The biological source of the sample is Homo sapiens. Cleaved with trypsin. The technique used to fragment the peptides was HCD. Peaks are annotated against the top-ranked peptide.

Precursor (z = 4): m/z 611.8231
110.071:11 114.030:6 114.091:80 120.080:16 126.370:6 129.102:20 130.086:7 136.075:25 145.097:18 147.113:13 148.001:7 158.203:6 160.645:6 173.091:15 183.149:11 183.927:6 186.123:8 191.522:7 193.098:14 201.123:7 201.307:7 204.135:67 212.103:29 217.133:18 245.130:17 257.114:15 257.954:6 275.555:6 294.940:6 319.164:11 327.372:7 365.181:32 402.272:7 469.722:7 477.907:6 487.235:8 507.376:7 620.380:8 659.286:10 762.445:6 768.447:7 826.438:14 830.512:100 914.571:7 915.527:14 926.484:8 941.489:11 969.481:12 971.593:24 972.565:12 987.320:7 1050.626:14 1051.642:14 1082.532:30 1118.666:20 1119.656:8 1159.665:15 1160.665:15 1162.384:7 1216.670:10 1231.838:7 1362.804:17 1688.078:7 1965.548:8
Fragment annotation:
- 114.091: a1
- 204.135: y2
- 1082.532: b9
- 129.102: y1-H2O
- 120.080: F immonium
- 257.114: b2
- 147.113: y1
- 110.071: H immonium
- 319.164: y3
- 186.123: y2-H2O
- 130.086: y1-NH3
First choice: [Acetyl]-VDSHFRQGIPFFGQVRLVDGK - good
Modifications: acetylation on the N-terminus; Molecular formula: C112H170N32O30; Calculated mass: 2443.2761 Da; Precursor error: -5.2 ppm; Protein: Alpha-2-macroglobulin (A2M, P01023); Position in protein: 355-375; Taxon: Homo sapiens; Observed mass: 2443.263 Da